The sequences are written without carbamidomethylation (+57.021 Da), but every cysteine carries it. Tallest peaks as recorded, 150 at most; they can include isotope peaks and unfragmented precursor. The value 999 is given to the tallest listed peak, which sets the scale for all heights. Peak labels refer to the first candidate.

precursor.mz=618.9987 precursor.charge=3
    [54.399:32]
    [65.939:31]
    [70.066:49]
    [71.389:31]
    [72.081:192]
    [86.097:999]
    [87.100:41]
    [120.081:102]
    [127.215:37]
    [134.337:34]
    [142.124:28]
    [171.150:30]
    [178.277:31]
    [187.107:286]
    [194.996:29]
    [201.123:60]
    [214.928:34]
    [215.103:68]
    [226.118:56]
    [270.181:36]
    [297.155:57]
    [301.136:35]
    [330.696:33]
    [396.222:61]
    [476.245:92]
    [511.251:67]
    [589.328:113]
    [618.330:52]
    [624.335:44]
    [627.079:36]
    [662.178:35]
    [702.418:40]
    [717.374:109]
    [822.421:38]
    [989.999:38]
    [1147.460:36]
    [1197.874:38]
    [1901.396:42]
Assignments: 476.245 y4 | 589.328 y5 | 702.418 y6 | 215.103 b2 | 511.251 b5 | 187.107 a2 | 201.123 LS internal | 226.118 PQ internal | 297.155 PQA internal | 396.222 VPQA internal | 624.335 PQAVDI internal | 70.066 immonium P | 72.081 immonium V | 86.097 immonium L/I | 87.100 immonium L/I M+1
Match: DVPQAVDILSDILQNSK
Chance of being right: 90%
Formula: C80H135N21O29 | Calculated mass: 1853.9735 Da | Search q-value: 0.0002 | Protein: mitochondrial processing peptidase (CNAG_03507, J9VYC1) | Residues: 99-115 | Measured neutral mass: 1853.974 Da

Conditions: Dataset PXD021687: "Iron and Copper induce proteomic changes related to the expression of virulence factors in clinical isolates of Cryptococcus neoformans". Source species: Cryptococcus neoformans VNI. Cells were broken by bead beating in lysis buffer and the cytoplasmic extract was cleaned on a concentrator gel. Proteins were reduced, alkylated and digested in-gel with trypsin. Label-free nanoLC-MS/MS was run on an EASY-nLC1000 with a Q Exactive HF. Sample details: strain: clinical isolate 2807 (VNI); material: cytoplasmic protein extract of yeast cells; medium: minimal medium. The peptides result from digestion with trypsin. Instrument of acquisition: Q Exactive HF.